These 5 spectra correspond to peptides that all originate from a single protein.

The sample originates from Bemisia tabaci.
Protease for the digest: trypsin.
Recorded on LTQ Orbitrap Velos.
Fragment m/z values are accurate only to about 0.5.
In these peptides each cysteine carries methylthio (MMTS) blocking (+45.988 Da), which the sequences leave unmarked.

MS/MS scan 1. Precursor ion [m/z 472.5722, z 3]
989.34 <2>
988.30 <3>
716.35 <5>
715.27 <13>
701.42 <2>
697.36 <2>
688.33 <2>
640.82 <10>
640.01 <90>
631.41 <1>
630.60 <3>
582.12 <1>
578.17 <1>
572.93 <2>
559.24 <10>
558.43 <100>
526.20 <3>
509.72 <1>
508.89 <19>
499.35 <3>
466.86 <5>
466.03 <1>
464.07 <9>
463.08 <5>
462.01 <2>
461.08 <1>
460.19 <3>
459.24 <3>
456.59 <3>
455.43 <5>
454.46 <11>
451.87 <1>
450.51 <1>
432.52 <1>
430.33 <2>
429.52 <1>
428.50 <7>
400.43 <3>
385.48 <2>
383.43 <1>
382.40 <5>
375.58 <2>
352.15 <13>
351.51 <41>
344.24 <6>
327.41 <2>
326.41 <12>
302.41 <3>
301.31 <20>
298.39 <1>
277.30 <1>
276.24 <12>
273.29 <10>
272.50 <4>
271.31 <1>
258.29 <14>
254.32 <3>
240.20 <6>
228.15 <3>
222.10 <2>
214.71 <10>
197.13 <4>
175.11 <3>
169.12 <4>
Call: HYVVTDSADRPR - 0.99
Peak assignments:
175.11  y1
214.71  y3++
254.32  y2-H2O
273.29  a2 or y7+++
301.31  b2
351.51  y6++
400.43  b3
466.86  p-H2O+++
499.35  b4
508.89  y9++
558.43  y10++
640.01  y11++
715.27  b6
716.35  b6 M+1

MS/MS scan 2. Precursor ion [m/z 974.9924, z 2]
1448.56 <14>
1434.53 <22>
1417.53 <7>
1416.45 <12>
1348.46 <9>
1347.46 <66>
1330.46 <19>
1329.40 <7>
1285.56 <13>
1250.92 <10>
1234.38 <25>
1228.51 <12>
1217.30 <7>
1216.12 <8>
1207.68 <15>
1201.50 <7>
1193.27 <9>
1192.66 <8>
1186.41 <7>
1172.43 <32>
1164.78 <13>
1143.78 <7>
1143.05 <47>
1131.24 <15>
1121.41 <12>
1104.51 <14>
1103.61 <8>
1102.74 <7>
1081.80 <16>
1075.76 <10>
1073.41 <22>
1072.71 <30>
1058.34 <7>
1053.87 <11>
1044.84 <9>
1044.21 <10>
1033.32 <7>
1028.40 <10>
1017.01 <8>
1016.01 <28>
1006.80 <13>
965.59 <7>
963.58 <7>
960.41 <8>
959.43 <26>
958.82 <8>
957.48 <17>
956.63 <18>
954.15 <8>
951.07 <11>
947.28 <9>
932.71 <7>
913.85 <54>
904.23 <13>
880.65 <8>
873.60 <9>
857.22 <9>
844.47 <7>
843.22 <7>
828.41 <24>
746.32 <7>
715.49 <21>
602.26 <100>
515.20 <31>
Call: INSDAYINVMLLSPNER - 0.99
Peak assignments:
515.20  y4
602.26  y5
715.49  y6
828.41  y7
959.43  y8
960.41  y8 M+1
1058.34  y9
1104.51  b10-NH3
1121.41  b10
1172.43  y10
1234.38  b11
1285.56  y11
1329.40  b12-H2O
1330.46  b12-NH3
1347.46  b12
1348.46  b12 M+1
1416.45  b13-H2O
1434.53  b13
1448.56  y12

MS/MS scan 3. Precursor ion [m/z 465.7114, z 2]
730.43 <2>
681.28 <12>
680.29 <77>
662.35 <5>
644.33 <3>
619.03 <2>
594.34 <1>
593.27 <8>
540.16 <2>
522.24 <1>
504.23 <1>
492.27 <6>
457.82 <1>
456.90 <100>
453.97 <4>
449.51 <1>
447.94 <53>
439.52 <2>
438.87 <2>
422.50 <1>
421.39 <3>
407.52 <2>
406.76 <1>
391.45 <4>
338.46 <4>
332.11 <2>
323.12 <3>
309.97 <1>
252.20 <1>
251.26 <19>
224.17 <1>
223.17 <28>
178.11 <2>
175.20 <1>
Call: SYSTTSER - 0.99
Peak assignments:
223.17  a2
251.26  b2
391.45  y3
421.39  b4-H2O
422.50  b4-H2O M+1
456.90  p-H2O++
492.27  y4
593.27  y5
594.34  y5 M+1
662.35  y6-H2O
680.29  y6
681.28  y6 M+1

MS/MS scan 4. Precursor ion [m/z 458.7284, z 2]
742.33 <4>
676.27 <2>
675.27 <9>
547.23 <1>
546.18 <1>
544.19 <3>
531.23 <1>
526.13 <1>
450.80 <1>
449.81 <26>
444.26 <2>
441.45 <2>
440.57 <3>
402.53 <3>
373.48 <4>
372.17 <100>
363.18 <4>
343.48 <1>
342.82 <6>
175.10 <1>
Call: SSPNSAPTR - 0.99
Peak assignments:
372.17  y7++
444.26  y4
449.81  p-H2O++
544.19  b6

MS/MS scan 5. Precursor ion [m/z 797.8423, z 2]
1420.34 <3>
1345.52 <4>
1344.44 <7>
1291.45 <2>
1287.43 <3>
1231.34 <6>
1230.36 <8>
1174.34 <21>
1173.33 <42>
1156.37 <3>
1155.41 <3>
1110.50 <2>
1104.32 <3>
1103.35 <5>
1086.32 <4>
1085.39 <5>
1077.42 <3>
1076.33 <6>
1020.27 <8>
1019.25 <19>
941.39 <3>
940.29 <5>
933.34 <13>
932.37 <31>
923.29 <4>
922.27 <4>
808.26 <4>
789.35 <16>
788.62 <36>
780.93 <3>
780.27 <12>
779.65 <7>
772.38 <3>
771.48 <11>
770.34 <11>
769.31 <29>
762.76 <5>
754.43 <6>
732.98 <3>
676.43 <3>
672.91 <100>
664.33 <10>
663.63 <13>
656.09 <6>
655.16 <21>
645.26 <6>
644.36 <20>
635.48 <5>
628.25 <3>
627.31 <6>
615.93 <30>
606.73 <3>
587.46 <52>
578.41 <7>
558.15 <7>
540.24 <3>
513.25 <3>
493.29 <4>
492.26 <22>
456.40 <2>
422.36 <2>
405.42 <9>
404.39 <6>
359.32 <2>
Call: SYGGGPGSYNYSTER - 0.99
Peak assignments:
405.42  y3
492.26  y4
493.29  y4 M+1
558.15  b7-H2O
587.46  y10++
615.93  y11++
644.36  y12++
655.16  y5
656.09  y5 M+1
672.91  y13++
754.43  y14++
769.31  y6
770.34  y6 M+1
788.62  p-H2O++
808.26  b9-H2O
922.27  b10-H2O
932.37  y7
933.34  y7 M+1
940.29  b10
941.39  b10 M+1
1019.25  y8
1020.27  y8 M+1
1076.33  y9
1077.42  y9 M+1
1085.39  b11-H2O
1103.35  b11
1104.32  b11 M+1
1155.41  y10-H2O
1173.33  y10
1174.34  y10 M+1
1230.36  y11
1231.34  y11 M+1
1287.43  y12
1291.45  b13
1344.44  y13
1345.52  y13 M+1
1420.34  b14

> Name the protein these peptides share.
Uncharacterized protein (BEMITA_LOCUS3698, A0A9P0A5B5).

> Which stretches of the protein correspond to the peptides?
HYVVTDSADRPR (9-20), SSPNSAPTR (38-46), SYSTTSER (47-54), SYGGGPGSYNYSTER (58-72), INSDAYINVMLLSPNER (218-234).

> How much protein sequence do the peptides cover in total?
They account for 61 of the protein's 713 residues (9%).